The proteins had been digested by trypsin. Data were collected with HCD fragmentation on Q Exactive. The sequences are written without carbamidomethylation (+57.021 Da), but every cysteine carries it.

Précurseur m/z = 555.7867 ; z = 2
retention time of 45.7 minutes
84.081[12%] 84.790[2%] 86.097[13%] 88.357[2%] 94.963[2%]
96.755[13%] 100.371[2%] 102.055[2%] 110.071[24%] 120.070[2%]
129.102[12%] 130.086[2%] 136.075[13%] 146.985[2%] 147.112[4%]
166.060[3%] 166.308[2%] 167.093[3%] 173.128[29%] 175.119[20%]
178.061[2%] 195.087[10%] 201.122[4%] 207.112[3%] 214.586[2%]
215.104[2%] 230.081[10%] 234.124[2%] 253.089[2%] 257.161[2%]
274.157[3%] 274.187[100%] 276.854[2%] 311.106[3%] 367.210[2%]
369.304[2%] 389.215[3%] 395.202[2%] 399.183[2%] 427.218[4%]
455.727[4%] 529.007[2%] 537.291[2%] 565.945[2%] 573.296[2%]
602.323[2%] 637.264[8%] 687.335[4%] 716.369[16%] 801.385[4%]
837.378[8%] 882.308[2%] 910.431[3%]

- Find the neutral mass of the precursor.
  The calculation (m/z − 1.00728) × 2 returns 1109.559 Da.

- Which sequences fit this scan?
  SLGHNNVDVR, probability 0.99

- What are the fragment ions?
  86.097 imm. L/I
110.071 imm. H
167.093 GH-CO internal
173.128 a2
175.119 y1
195.087 GH internal
201.122 b2
215.104 VD internal
257.161 y2-NH3
274.187 y2
367.210 a4
389.215 y3
395.202 b4
427.218 y7(2+)
455.727 y8(2+)
602.323 y5
716.369 y6
837.378 b8

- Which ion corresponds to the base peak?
  m/z 274.187 is assigned as y2, that is, the last 2 residues (VR), charge 1+.

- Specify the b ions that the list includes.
  b2, b4 and b8.

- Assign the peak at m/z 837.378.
  m/z 837.378 is due to b8, that is, the first 8 residues (SLGHNNVD), charge 1+.